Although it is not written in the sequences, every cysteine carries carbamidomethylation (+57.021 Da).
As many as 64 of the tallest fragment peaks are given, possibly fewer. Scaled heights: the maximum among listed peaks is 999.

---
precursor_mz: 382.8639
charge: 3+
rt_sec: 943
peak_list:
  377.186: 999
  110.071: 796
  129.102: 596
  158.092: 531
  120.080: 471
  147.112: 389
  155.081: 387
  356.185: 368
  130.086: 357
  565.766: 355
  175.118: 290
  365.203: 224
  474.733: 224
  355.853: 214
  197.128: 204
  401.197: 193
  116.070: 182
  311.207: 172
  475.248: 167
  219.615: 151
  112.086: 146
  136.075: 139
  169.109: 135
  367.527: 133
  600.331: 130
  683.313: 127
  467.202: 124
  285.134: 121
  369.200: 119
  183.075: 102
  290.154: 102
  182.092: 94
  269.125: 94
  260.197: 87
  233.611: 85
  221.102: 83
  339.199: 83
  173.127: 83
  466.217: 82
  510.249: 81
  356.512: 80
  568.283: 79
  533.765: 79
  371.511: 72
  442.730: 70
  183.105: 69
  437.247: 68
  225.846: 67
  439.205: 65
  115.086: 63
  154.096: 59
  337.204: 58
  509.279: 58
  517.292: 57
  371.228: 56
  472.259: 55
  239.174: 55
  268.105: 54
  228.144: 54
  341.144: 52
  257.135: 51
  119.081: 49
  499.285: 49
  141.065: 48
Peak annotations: precursor-NH3+++ 377.19; imm. H 110.07; y1-NH3 158.09; y1 175.12; b3 365.20; imm. R-NH3 112.09; imm. Y 136.08; y5 683.31; b5++ 290.15; y4 568.28; b3++ 183.11; y3 437.25; a3 337.20; b2 228.14
Potential peptides:
1. RAHVDMYVR [near certain]
Matched intensity: 34%
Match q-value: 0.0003
Taxon: Homo sapiens
Observed mass: 1145.570 Da
Order taken from the database: R1-A2, Y7-V8

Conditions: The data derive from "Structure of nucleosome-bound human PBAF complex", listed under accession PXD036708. The sample was obtained from Homo sapiens. Conditions of this sample: strain: Expi293F; material: purified recombinant PBAF complex bound to acetylated nucleosome; treatment: DSS cross-linking with ADP-BeF3. Proteins were subjected to digestion with trypsin. Setup: Q Exactive, HCD.